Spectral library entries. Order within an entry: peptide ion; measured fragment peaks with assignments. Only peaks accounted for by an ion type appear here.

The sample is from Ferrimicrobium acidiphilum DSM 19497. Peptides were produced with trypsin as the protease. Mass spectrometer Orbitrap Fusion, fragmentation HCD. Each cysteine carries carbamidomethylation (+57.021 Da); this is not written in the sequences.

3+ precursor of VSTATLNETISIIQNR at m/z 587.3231
1187.651:37 "y10"
1099.562:55 "b11-H2O"
1073.602:36 "y9"
944.552:103 "y8"
917.460:51 "b9"
899.453:130 "b9-H2O"
843.508:249 "y7"
816.416:58 "b8"
798.410:38 "b8-H2O"
730.423:999 "y6"
669.353:33 "b7-H2O"
643.390:246 "y5"
573.321:37 "b6"
537.309:35 "y9++"
530.306:633 "y4"
513.282:27 "y4-NH3"
442.228:37 "b5-H2O"
417.221:256 "y3"
400.198:27 "y3-NH3"
322.197:28 "y5++"
289.162:62 "y2"
265.656:49 "y4++"
244.092:32 "internal-NE"
242.152:21 "internal-IQ"
201.122:37 "internal-IS"
187.107:58 "b2"
175.119:32 "y1"
173.128:94 "internal-IS-CO"
159.112:42 "a2"
158.092:53 "y1-NH3"
Est. probability: 99%